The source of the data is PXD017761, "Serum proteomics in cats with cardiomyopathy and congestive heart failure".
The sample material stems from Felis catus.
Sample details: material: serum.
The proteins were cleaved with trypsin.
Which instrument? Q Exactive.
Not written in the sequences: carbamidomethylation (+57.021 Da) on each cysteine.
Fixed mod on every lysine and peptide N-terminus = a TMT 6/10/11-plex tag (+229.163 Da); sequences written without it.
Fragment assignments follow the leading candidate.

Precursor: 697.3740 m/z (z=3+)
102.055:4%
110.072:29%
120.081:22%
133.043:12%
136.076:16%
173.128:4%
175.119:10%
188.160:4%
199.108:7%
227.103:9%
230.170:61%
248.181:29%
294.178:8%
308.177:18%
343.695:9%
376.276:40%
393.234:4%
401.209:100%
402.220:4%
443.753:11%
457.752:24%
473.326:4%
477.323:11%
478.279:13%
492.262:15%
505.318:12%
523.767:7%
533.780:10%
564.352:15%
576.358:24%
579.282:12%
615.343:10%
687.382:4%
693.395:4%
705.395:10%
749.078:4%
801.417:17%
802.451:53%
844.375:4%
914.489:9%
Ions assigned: 376.276 y1+ +K | 505.318 y2+ +E | 576.358 y3+ +A | 705.395 y4+ +E | 802.451 y5+ +P | 478.279 b2+ +TF | 615.343 b3+ +H | 308.177 b3++ | 343.695 b4++ +A | 801.417 b5+ +D | 401.209 b5++ | 914.489 b6+ +L | 457.752 b6++ | 687.382 y4-H2O+ | 579.282 b8-H2O++ | 199.108 PE-CO internal | 227.103 PE internal | 102.055 imm E | 110.072 imm H | 120.081 imm F | 133.043 imm C(cam) | 230.170 whole tag
Candidate: TFHADLCTLPEAEK (prob. 0.99)
Modifications: only the fixed ones | Precursor mass error: +3.9 ppm | Matched intensity: 75% | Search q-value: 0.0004 | From protein: Albumin (ALB, P49064) | Residues: 532-545 | Stretches of unproven order: T1-F2, C7-L9